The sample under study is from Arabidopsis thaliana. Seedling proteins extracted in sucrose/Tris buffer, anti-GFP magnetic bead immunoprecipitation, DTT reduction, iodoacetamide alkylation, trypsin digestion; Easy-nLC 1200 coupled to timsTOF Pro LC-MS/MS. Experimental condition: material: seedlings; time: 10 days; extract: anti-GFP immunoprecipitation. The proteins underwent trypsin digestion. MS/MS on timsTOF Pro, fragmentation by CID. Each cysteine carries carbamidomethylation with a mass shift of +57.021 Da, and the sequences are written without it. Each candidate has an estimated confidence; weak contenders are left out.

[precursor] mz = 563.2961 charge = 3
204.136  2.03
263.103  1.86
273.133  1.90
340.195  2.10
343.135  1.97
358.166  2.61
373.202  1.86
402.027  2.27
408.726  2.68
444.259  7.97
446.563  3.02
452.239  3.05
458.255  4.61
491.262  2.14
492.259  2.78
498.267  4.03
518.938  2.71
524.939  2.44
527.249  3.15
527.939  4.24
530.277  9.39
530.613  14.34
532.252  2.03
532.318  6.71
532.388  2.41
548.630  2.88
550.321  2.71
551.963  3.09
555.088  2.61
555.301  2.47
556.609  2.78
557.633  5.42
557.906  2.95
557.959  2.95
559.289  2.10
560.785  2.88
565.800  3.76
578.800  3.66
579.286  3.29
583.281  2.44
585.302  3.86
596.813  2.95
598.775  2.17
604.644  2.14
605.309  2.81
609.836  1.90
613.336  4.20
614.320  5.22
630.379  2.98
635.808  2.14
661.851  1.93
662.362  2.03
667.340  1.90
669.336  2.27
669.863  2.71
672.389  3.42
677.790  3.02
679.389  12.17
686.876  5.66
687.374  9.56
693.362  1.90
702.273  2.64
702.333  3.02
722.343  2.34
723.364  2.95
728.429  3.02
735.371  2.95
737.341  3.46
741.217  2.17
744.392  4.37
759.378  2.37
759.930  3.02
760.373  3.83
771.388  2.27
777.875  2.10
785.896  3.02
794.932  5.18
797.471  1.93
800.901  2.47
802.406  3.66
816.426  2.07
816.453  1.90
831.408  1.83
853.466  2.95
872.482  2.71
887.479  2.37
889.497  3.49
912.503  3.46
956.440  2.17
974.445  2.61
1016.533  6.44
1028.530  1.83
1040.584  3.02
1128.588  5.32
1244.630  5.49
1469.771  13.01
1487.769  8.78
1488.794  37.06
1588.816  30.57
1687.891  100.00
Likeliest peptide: VTDKDLEAHFAKEGK
Match probability: 0.99
Not ruled out: nothing close
Modifications: none | Chemical formula: C74H118N20O25 | Theoretical neutral mass: 1686.8577 Da | Error: +5.2 ppm | Intensity explained: 53% | Cleavages seen: 13 of 14 | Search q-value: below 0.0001 | Measured neutral mass: 1686.866 Da
Assigned peaks: 1687.89 = precursor, 1588.82 = y14, 530.61 = y14 3+ iso1, 1469.77 = y13-H2O, 679.39 = y6, 530.28 = y14 3+, 1487.77 = y13, 444.26 = b4, 532.32 = y5, 1016.53 = y9, 686.88 = y12 2+, 1244.63 = y11, 557.63 = precursor-NH3 3+, 614.32 = b11 2+, 744.39 = y13 2+, 578.80 = b10 2+, 785.90 = y14-H2O 2+, 735.37 = y13-H2O 2+, 605.31 = b11-H2O 2+, 408.73 = y7 2+, 358.17 = internal DLE, 887.48 = y8, 669.34 = b12-H2O 2+, 771.39 = b14 2+, 340.20 = y6 2+, 559.29 = b5, 816.43 = y7, 204.14 = y2, 662.36 = y6-NH3